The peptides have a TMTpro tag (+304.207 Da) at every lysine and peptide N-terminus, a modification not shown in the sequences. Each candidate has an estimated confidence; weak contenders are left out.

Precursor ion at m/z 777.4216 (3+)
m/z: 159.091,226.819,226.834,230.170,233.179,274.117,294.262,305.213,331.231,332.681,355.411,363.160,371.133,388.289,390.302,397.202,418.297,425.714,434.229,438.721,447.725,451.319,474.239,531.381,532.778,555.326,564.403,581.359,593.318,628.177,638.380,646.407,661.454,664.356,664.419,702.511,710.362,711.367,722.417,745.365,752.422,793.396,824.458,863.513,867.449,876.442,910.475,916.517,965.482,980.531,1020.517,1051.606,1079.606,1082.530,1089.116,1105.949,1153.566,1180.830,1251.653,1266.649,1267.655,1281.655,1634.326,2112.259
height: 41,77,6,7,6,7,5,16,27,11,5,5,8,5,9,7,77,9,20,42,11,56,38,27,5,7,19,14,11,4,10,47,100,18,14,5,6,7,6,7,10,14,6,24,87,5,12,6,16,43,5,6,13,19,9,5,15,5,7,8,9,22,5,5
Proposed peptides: {"LYGNDLVSDWSDPLK": "secure"}
PTMs: only the fixed ones | Elemental formula: C94[13C]14H166N20[15N]4O32 | Calculated mass: 2329.2451 Da | Precursor mass error: -0.9 ppm | Matched intensity: 51% | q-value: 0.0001 | Protein match: FecR protein domain-containing protein (Bd3031, Q6MIW4) | Protein positions: 388-402
Peak identities:
| m/z | ion |
|---|---|
| 159.09 | immonium W |
| 274.12 | int WS |
| 305.21 | tag ion |
| 331.23 | y_3++ |
| 390.30 | a_1 |
| 418.30 | b_1 |
| 451.32 | y_1 |
| 564.40 | y_2 |
| 581.36 | b_2 |
| 638.38 | b_3 |
| 661.45 | y_3 |
| 752.42 | b_4 |
| 863.51 | y_5 |
| 867.45 | b_5 |
| 980.53 | b_6 |
| 1051.61 | a_7 |
| 1079.61 | b_7 |
| 1251.65 | y_8 |
| 1281.66 | b_9 |

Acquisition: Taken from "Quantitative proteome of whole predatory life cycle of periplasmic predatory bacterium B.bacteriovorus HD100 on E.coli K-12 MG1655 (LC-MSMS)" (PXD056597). Organism(s): Bdellovibrio bacteriovorus HD100. Conditions of this sample: strain: HD100 and K-12 MG1655; material: cell pellet; genotype: wild type; medium: Ca/HEPES buffer. Enzyme used for proteolysis: trypsin. The instrument used was Orbitrap Fusion Lumos.